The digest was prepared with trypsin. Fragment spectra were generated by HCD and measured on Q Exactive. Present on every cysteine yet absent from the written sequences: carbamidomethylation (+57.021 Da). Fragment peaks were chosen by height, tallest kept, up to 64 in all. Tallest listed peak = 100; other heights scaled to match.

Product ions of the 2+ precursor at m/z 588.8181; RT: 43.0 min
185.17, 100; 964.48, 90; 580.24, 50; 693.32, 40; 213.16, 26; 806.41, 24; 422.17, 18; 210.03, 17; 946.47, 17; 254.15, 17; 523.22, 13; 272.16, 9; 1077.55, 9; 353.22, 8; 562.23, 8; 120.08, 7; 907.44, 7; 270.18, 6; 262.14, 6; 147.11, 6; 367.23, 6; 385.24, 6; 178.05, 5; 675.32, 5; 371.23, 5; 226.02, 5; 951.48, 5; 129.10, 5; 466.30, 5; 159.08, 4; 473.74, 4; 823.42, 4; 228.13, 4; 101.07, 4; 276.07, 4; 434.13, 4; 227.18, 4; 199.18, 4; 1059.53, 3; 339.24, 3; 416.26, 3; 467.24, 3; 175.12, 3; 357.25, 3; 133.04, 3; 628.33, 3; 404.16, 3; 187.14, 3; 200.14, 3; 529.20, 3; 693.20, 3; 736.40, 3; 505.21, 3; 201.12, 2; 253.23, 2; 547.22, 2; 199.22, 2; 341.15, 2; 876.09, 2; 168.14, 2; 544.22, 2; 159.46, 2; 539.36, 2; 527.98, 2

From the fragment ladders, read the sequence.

Precursor neutral mass is 1175.622 Da (m/z 588.8181, charge state 2+).

y series, read from the C-terminus, starting from water plus a proton (19.018):
y1 147.11: +128.09 = K
y2 262.14: +115.03 = D
y3 422.17: +160.03 = C(+57.02)
y4 523.22: +101.05 = T
y5 580.24: +57.02 = G
y6 693.32: +113.08 = L/I
y7 806.41: +113.09 = L/I
y9 964.48: +158.07 = a gap, perhaps A + S, or G + T
y10 1077.55: +113.07 = L/I
Going from the last y ion to the whole peptide (MH+): 99.08 = V

Here is the b series, read from the N-terminus and starting from a proton (1.007):
b2 213.16: +212.15 = a gap, perhaps L/I + V
b3 270.18: +57.02 = G
b4 371.23: +101.05 = T

The spectrum matches VIGTLLGTCDK, whose calculated mass is 1175.622 Da. The masses do not tell L from I, so that choice is not read from the ladders.

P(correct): 99%
Labelled peaks:
185.17 a2
964.48 y9
580.24 y5
693.32 y6
213.16 b2
806.41 y7
422.17 y3
946.47 y9-H2O
254.15 internal IGT-H2O
523.22 y4
272.16 internal IGT
1077.55 y10
353.22 b4-H2O
562.23 y5-H2O
270.18 b3
262.14 y2
147.11 y1
385.24 internal IGTL
371.23 b4
129.10 y1-H2O
466.30 b5-H2O
159.08 internal GT
473.74 y9-H2O++
276.07 internal CD
434.13 internal GTCD
227.18 internal LL
199.18 internal LL-CO
133.04 imm(C(cam))
404.16 y3-H2O